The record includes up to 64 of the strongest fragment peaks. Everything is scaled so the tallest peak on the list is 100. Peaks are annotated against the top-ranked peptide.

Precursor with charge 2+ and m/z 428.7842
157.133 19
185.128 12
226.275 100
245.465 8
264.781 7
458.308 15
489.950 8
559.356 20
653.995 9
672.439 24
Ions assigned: 672.439: y6, 559.356: y5, 157.133: a2, 458.308: y4, 185.128: b2
Plausible peptides:
- LALTIAVR - high
PTMs: none
Monoisotopic mass: 855.5542 Da
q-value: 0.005
Precursor neutral mass: 855.554 Da

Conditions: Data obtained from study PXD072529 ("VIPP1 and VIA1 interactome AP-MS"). The study's record names Synechocystis sp. PCC 6803 and Chlamydomonas reinhardtii. Conditions of this sample: extract: co-immunoprecipitation eluate, in-gel trypsin digest. Proteolysis was carried out with trypsin. Peptide fragmentation: HCD.